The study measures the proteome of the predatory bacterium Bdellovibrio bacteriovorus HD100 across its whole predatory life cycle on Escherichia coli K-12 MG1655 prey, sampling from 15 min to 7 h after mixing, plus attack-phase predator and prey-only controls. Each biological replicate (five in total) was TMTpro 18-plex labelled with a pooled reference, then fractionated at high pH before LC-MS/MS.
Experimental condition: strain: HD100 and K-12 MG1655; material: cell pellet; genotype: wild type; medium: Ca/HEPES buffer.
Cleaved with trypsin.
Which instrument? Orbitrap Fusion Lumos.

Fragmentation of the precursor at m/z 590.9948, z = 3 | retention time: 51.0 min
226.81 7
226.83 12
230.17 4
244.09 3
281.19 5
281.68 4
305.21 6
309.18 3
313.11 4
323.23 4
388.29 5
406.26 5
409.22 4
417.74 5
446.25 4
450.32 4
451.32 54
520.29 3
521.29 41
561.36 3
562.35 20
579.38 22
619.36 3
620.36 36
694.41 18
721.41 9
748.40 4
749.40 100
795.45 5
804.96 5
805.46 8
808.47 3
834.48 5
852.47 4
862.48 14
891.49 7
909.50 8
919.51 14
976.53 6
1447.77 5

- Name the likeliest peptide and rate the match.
  (+304.21)-TDVELGGTDQK(+304.21)
Estimated probability: 99%

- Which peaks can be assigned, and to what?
  internal-DQ = 244.09, y2-NH3(2+) = 281.68, tag ion = 305.21, b1 = 406.26, y5-H2O(2+) = 417.74, y6-H2O(2+) = 446.25, y1 = 451.32, b2 = 521.29, y2-H2O = 561.36, y2-NH3 = 562.35, y2 = 579.38, b3 = 620.36, y3 = 694.41, a4 = 721.41, b4 = 749.40, y4 = 795.45, y5 = 852.47, b5 = 862.48, y6-H2O = 891.49, y6 = 909.50, b6 = 919.51, b7 = 976.53

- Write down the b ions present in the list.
  b1, b2, b3, b4, b5, b6 and b7.

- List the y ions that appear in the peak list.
  y1, y2, y3, y4, y5 and y6.